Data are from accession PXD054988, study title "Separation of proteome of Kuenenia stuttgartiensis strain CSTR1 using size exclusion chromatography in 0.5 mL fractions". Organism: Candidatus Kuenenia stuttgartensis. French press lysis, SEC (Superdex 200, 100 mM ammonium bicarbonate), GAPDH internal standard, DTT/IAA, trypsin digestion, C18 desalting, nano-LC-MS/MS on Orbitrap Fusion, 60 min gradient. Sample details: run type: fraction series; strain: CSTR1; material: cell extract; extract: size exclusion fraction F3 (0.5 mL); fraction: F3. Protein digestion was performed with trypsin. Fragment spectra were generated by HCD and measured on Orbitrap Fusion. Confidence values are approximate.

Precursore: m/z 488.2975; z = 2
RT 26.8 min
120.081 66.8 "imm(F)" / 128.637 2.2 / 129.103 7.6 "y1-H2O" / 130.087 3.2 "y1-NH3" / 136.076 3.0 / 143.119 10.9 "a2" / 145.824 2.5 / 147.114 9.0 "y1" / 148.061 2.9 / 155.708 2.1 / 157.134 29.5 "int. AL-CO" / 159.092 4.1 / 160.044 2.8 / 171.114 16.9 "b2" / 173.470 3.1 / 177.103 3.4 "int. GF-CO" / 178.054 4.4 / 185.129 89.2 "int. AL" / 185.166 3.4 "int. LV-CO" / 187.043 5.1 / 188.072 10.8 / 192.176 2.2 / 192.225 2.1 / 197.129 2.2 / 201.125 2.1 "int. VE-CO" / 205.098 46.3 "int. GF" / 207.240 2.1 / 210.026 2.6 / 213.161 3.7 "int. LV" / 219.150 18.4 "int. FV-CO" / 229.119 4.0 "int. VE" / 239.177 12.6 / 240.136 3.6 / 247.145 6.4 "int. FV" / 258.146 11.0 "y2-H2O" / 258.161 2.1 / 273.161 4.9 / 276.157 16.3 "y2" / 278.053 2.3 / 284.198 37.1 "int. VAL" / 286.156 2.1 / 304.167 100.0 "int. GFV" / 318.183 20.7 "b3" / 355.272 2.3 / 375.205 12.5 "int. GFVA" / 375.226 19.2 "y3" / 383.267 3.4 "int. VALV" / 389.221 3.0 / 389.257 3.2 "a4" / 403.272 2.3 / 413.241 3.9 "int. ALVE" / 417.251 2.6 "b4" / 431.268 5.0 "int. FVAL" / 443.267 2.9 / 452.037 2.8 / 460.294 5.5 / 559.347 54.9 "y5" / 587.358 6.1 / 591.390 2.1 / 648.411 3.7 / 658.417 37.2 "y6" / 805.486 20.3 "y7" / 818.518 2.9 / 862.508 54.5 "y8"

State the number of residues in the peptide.
Number of residues: 9.

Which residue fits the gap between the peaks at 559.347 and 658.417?
Difference 99.070, in line with valine (V) (residue mass 99.068).

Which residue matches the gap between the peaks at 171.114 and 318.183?
Difference 147.069, in line with phenylalanine (F) (residue mass 147.068).

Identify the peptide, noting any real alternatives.
LGFVALVEK - 0.99

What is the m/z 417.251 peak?
The peak at m/z 417.251 is the ion b4, which here means the first 4 residues (LGFV), charge 1+.

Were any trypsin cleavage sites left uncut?
No.